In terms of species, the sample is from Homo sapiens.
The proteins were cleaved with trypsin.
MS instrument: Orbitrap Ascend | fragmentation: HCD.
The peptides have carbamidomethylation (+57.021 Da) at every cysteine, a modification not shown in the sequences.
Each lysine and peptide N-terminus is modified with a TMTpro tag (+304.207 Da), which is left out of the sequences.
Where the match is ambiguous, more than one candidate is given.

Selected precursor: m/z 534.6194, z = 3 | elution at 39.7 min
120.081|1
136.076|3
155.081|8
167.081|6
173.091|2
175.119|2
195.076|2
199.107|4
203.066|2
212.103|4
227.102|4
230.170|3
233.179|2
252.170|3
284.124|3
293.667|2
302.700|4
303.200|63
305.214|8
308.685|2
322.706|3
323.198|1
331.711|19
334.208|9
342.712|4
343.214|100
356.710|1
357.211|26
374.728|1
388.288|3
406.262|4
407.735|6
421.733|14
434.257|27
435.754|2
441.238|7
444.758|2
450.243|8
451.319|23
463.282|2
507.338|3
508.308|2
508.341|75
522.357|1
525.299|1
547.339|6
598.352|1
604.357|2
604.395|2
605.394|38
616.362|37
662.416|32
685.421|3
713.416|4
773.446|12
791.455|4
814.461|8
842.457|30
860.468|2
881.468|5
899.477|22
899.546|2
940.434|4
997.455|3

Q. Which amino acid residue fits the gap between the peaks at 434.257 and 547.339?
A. Peak-to-peak difference 113.082; matches leucine or isoleucine (L/I), residue mass 113.084.

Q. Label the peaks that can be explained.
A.
451.319,y1
508.341,y2
605.394,y3
303.200,y3²⁺
662.416,y4
331.711,y4²⁺
791.455,y5
444.758,y6²⁺
434.257,b1
547.339,b2
940.434,b5
997.455,b6
323.198,y4-NH3²⁺
773.446,y5-H2O
435.754,y6-H2O²⁺
616.362,b3-H3PO4
713.416,b4-H3PO4
842.457,b5-H3PO4
899.477,b6-H3PO4
406.262,a1
155.081,int GP
199.107,int PE-CO
212.103,int GPG
227.102,int PE
284.124,int PEG
305.214,tag ion

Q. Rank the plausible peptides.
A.
1. ELS[+79.9663]PEGPGK	99%

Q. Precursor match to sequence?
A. The calculated m/z is 534.6192, so the error is +0.3 ppm.

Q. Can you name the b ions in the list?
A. b1, b2, b5 and b6.